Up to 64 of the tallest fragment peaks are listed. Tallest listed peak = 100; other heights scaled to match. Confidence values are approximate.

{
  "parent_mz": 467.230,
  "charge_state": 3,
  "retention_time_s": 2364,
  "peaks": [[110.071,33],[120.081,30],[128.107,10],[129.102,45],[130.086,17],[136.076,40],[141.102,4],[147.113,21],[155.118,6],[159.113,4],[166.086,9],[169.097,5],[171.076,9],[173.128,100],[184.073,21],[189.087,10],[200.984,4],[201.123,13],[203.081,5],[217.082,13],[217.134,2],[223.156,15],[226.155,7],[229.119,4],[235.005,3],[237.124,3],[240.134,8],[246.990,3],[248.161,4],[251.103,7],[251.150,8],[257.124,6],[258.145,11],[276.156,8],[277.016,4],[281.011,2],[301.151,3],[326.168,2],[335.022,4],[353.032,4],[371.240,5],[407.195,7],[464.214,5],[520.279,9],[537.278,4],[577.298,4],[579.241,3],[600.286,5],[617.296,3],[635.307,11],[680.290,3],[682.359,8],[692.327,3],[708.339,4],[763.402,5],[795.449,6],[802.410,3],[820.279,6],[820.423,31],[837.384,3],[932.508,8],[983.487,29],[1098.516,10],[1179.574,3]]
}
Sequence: TVTDYGKDLMEK
How sure: almost certain
Formula: C60H98N14O22S
Monoisotopic mass: 1398.6701 Da
Intensity explained: 59%
Bond coverage: 10 of 11
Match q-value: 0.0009
Protein match: Apolipoprotein A-II (APOA2, P02652)
Taxon: Homo sapiens
Stretches of unproven order: T1-V2
Assigned peaks:
| m/z | ion |
|---|---|
| 147.113 | y1 |
| 276.156 | y2 |
| 407.195 | y3 |
| 520.279 | y4 |
| 635.307 | y5 |
| 763.402 | y6 |
| 820.423 | y7 |
| 983.487 | y8 |
| 1098.516 | y9 |
| 600.286 | y10^2+ |
| 201.123 | b2 |
| 129.102 | y1-H2O |
| 130.086 | y1-NH3 |
| 258.145 | y2-H2O |
| 617.296 | y5-H2O |
| 802.410 | y7-H2O |
| 173.128 | a2 |
| 189.087 | internal TD-CO |
| 217.082 | internal TD |
| 229.119 | internal DL |
| 301.151 | internal GKD |
| 464.214 | internal DYGK |
| 136.076 | immonium Y |

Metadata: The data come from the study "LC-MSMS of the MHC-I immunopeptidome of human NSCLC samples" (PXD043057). Organism(s): Homo sapiens. Conditions of this sample: material: lung tumor tissue; clinical group: non-small cell lung carcinoma; extract: MHC class I immunoprecipitation (W6/32), eluted peptides. These are peptides measured without any protease digest. Analysis was carried out on orbitrap.